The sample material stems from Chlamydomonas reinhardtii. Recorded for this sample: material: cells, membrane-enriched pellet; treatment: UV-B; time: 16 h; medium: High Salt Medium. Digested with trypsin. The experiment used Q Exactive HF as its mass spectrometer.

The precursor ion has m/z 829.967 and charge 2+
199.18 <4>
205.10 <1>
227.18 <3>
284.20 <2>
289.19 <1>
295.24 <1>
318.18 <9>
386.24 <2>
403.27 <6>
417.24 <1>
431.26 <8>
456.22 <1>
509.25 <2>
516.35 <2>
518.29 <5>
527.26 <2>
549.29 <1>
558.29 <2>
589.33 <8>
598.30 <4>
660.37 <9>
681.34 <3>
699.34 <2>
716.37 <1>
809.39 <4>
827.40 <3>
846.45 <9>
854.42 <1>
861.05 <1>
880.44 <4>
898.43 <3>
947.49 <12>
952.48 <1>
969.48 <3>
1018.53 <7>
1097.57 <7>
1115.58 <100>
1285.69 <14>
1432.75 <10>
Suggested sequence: LIFGLPATWAATQAAK, probability 0.99
Mods: none
Elemental formula: C79H123N19O20
Calculated monoisotopic mass: 1657.9192 Da
Matched intensity: 87%
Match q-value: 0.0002
Protein: Uncharacterized protein (CHLRE_14g630847v5, A8IUU3)
Location: 181-196
Taxon: Chlamydomonas reinhardtii
Measured neutral mass: 1657.919 Da
Residues the ladder does not order: A14-K16
Marked peaks: 289.19: y(3), 417.24: y(4), 518.29: y(5), 589.33: y(6), 660.37: y(7), 846.45: y(8), 947.49: y(9), 1018.53: y(10), 1115.58: y(11), 558.29: y(11)++, 1285.69: y(13), 1432.75: y(14), 227.18: b(2), 431.26: b(4), 1097.57: y(11)-H2O, 549.29: y(11)-H2O++, 199.18: a(2), 403.27: a(4), 205.10: int FG, 318.18: int IFG, 456.22: int PATW, 527.26: int PATWA, 598.30: int PATWAA